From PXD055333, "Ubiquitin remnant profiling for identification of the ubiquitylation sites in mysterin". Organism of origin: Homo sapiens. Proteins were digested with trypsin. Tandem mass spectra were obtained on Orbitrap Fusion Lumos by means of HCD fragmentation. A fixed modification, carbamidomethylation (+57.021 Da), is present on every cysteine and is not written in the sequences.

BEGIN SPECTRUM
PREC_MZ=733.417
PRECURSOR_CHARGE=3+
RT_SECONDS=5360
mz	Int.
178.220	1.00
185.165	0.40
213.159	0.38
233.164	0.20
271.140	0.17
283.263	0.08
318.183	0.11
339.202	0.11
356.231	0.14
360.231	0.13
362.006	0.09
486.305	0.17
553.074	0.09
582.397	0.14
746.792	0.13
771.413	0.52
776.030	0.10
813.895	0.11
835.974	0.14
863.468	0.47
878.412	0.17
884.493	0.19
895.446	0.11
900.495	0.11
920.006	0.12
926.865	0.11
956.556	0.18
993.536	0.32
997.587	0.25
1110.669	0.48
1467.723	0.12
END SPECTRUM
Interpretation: LVFLGLDNAGK(gg)TTLLHMLK (fairly confident)
Mods: a diglycine remnant of ubiquitin on K11 | Molecular formula: C100H168N26O27S | Matched intensity: 31% | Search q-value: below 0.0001 | Order not shown by the fragments: L1-V2, G5-K11, T12-L15, H16-K19
Peak identities: a2 = 185.165, b2 = 213.159, b3 = 360.231, b15++ = 835.974, y15++ = 863.468, y16++ = 920.006, y8 = 956.556, y17++ = 993.536